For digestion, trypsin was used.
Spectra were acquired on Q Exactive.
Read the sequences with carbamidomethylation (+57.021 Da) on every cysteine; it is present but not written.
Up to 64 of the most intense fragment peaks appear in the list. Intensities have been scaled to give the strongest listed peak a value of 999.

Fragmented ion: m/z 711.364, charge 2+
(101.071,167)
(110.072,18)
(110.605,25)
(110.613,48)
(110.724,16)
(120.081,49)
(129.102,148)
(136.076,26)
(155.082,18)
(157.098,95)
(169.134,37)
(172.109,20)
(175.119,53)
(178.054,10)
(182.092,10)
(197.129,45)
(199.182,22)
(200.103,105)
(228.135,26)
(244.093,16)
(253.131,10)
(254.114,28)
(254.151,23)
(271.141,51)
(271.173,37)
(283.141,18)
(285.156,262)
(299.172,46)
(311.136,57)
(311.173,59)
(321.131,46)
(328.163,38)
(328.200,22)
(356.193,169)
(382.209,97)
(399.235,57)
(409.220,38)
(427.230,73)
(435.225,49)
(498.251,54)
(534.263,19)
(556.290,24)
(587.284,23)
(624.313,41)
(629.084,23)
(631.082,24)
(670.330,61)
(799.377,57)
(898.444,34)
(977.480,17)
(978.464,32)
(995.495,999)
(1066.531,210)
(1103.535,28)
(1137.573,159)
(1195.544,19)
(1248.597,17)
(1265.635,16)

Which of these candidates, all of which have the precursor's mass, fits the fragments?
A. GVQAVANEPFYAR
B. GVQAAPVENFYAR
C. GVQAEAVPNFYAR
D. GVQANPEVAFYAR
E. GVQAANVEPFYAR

B, i.e. GVQAAPVENFYAR. Count the b and y ions that match: 9 for A, 15 for B, 10 for C, 9 for D and 12 for E.

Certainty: 99%
Peak annotations:
mz,ion
175.119,y1 +R
409.220,y3 +YA
556.290,y4 +F
670.330,y5 +N
799.377,y6 +E
898.444,y7 +V
995.495,y8 +P
498.251,y8 2+
1066.531,y9 +A
1137.573,y10 +A
1265.635,y11 +Q
157.098,b2 +GV
285.156,b3 +Q
356.193,b4 +A
427.230,b5 +A
977.480,y8-H2O
978.464,y8-NH3
1248.597,y11-NH3
624.313,y11-H2O 2+
129.102,a2
328.200,a4
399.235,a5
169.134,internal-PV-CO
172.109,internal-QA-CO
197.129,internal-PV
200.103,internal-QA
228.135,internal-VQ
244.093,internal-EN
271.141,internal-QAA
299.172,internal-VQA
587.284,internal-PVENF
101.071,imm(Q)
120.081,imm(F)
136.076,imm(Y)